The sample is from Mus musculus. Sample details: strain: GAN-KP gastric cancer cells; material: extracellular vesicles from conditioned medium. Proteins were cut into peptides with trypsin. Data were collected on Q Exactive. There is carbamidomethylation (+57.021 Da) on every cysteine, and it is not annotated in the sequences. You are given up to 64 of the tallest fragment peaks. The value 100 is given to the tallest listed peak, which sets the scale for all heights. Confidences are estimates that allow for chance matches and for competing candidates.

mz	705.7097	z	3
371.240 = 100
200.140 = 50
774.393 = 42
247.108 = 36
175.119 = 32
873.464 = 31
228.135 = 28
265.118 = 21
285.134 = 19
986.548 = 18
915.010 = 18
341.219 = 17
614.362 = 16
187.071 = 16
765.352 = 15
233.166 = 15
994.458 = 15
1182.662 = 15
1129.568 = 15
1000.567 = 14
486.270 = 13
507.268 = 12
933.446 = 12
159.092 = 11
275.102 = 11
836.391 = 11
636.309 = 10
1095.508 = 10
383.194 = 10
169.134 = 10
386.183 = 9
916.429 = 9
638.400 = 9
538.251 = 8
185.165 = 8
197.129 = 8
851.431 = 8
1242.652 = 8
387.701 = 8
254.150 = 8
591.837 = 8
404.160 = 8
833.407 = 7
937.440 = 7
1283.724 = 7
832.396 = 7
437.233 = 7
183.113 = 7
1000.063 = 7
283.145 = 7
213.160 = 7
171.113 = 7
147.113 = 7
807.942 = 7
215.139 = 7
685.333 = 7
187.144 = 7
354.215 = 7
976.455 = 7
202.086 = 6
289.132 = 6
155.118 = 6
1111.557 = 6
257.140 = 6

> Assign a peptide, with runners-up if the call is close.
EGITFHFTPVLVCKDPVR
Match probability: 99%

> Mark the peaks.
m/z 175.119: y1
m/z 371.240: y3
m/z 486.270: y4
m/z 614.362: y5
m/z 774.393: y6
m/z 387.701: y6^2
m/z 873.464: y7
m/z 437.233: y7^2
m/z 986.548: y8
m/z 1182.662: y10
m/z 591.837: y10^2
m/z 1283.724: y11
m/z 187.071: b2
m/z 685.333: b6
m/z 832.396: b7
m/z 933.446: b8
m/z 1129.568: b10
m/z 1242.652: b11
m/z 354.215: y3-17
m/z 383.194: b4-18
m/z 1111.557: b10-18
m/z 169.134: internal PV-28
m/z 171.113: internal GI
m/z 185.165: internal VL-28
m/z 187.144: internal IT-28
m/z 197.129: internal PV
m/z 213.160: internal VL
m/z 215.139: internal IT
m/z 257.140: internal FH-28
m/z 285.134: internal FH
m/z 289.132: internal CK
m/z 386.183: internal TFH
m/z 404.160: internal CKD
m/z 833.407: b7 M+1

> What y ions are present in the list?
y1, y3, y4, y5, y6, y7, y8, y10 and y11.

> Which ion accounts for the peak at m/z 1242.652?
The peak at m/z 1242.652 belongs to b11, i.e. the first 11 residues (EGITFHFTPVL), charge 1+.